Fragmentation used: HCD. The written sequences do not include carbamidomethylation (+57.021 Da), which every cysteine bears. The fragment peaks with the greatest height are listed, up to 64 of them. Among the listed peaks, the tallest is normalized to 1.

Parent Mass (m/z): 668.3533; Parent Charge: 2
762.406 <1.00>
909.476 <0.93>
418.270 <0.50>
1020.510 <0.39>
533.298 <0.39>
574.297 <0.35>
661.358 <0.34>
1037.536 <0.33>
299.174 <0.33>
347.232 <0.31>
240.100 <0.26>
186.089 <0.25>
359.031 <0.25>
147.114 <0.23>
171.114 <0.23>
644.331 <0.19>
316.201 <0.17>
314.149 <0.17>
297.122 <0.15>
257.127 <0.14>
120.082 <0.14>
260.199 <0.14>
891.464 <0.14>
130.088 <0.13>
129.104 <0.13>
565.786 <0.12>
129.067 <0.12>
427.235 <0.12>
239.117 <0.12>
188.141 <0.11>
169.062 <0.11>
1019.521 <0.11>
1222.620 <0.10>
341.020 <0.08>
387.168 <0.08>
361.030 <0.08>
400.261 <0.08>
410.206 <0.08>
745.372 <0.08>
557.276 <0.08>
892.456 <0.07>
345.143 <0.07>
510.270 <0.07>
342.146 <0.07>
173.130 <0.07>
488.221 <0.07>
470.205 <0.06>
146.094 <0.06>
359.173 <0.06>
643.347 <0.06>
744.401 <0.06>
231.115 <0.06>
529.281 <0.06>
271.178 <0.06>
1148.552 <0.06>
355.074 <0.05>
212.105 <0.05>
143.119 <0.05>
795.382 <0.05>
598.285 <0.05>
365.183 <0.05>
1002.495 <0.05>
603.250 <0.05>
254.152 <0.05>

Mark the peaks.
147.114 → y1 +K
260.199 → y2 +L
347.232 → y3 +S
418.270 → y4 +A
533.298 → y5 +D
661.358 → y6 +Q
762.406 → y7 +T
909.476 → y8 +F
1037.536 → y9 +Q
1222.620 → y11 +GQ
171.114 → b2 +LG
299.174 → b3 +Q
427.235 → b4 +Q
129.104 → y1-18
130.088 → y1-17
400.261 → y4-18
643.347 → y6-18
644.331 → y6-17
744.401 → y7-18
891.464 → y8-18
892.456 → y8-17
1019.521 → y9-18
1020.510 → y9-17
510.270 → y9-18^2
410.206 → b4-17
557.276 → b5-17
143.119 → a2
271.178 → a3
186.089 → internal GQ
257.127 → internal QQ
314.149 → internal GQQ
345.143 → internal TQD
120.082 → immonium F

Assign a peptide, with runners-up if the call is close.
LGQQFTQDASLK
ID confidence: almost certain
Alternative assignments: -

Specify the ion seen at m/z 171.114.
The signal at m/z 171.114 is annotated b2: the first 2 residues (LG), charge 1+.

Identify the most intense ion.
mz=762.406; ion=y7; description=the last 7 residues (TQDASLK), charge 1+

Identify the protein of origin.
Neutral cholesterol ester hydrolase 1 (NCEH1, Q6PIU2), residues 200 to 211.

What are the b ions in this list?
b2, b3 and b4.